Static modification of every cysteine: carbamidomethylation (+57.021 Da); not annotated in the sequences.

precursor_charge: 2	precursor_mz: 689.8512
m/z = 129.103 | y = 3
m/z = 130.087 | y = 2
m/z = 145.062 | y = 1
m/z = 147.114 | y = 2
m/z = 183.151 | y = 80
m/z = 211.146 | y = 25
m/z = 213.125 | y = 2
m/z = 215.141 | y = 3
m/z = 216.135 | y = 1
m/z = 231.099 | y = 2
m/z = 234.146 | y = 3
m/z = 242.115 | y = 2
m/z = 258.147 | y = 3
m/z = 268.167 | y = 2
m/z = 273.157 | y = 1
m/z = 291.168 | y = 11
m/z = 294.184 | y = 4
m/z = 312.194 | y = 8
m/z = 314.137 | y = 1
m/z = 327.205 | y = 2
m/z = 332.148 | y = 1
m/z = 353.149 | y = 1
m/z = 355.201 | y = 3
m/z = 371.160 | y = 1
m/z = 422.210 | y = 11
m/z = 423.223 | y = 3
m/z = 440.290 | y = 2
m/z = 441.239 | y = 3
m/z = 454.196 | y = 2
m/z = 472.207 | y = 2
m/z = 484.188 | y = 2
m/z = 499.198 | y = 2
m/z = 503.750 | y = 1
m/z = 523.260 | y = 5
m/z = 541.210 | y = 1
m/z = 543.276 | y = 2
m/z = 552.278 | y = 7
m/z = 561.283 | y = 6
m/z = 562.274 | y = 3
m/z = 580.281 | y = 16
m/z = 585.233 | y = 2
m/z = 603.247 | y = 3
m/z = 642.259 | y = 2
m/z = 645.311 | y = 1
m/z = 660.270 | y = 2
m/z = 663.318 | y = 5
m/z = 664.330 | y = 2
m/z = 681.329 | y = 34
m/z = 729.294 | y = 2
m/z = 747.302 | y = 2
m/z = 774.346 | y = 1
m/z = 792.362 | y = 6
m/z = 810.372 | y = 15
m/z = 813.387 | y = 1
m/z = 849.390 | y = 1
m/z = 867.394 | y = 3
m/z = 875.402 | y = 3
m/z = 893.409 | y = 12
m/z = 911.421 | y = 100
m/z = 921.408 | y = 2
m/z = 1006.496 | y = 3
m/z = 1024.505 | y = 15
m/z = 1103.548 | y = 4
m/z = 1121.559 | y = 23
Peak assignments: 129.103 y1-H2O, 130.087 y1-NH3, 145.062 b2, 147.114 y1, 183.151 internal-IP-CO, 211.146 internal-IP, 215.141 internal-IT, 216.135 y2-H2O, 231.099 internal-TE, 234.146 y2, 258.147 b3, 268.167 internal-GIP, 273.157 y3-H2O, 291.168 y3, 294.184 internal-PIT-H2O, 312.194 internal-PIT, 314.137 internal-TET-H2O, 327.205 a4, 332.148 internal-TET, 355.201 b4, 422.210 y4, 441.239 internal-PITE, 503.750 y10-H2O++, 523.260 y5, 552.278 y11-H2O++, 561.283 y11++, 562.274 y6-H2O, 580.281 y6, 663.318 y7-H2O, 681.329 y7, 792.362 y8-H2O, 810.372 y8, 893.409 y9-H2O, 911.421 y9, 1006.496 y10-H2O, 1024.505 y10, 1103.548 y11-H2O, 1121.559 y11
Ranking: {"SGIPITETGTMGSK": "99%"}
Elemental formula: C57H99N15O22S | Calculated monoisotopic mass: 1377.6810 Da | Error: +5.0 ppm | Backbone bonds with an ion: 12 of 13 | Protein match: Inosine-5'-monophosphate dehydrogenase 1 (IMPDH1, P20839) | Residues: 140-153 | Precursor neutral mass: 1377.688 Da

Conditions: Source organism: Homo sapiens. The peptide ions were fragmented by HCD.